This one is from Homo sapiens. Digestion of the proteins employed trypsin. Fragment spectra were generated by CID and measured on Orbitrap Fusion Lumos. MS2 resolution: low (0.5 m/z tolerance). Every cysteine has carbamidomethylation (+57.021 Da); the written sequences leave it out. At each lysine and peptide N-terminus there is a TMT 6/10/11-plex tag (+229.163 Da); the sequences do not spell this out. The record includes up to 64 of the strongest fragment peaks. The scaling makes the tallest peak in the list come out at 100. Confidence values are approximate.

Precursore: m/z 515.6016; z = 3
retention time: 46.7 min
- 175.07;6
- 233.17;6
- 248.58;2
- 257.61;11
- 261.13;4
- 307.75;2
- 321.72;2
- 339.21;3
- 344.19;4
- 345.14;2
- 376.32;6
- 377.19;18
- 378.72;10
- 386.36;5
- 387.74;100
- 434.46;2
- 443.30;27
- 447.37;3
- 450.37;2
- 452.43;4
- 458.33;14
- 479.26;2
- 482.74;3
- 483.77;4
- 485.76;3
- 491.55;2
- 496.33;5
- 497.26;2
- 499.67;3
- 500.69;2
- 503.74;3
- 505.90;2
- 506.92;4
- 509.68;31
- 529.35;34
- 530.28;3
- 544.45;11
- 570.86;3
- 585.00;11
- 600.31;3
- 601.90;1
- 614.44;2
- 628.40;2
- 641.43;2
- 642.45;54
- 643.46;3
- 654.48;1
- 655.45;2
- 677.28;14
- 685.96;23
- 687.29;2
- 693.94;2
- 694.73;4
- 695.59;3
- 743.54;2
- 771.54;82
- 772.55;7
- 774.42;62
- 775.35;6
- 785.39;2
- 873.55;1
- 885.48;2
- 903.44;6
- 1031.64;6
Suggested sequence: LDAIEPYHSDR 99%
PTMs: only the fixed ones
Chemical formula: C65[13C]4H106N17[15N]O22
Calculated monoisotopic mass: 1543.7834 Da
Explained intensity: 85%
Protein match: Ankyrin repeat domain-containing protein 11 (ANKRD11, Q6UB99)
Residues: 2424-2434
Observed mass: 1543.783 Da
Fragment matches: 175.07 is y1+, 257.61 is y4++, 339.21 is y5++, 377.19 is y3+, 378.72 is y6-H2O++, 386.36 is b5++, 387.74 is y6++, 443.30 is y7-H2O++, 452.43 is y7++, 458.33 is b2+, 496.33 is y4-H2O+, 509.68 is precursor-H2O+++, 529.35 is b3+, 530.28 is b3+ iso1, 544.45 is y9++, 585.00 is b8++, 614.44 is a4+, 642.45 is b4+, 643.46 is b4+ iso1, 677.28 is y5+, 685.96 is b10++, 771.54 is b5+, 772.55 is b5+ iso1, 774.42 is y6+, 775.35 is y6+ iso1, 903.44 is y7+, 1031.64 is b7+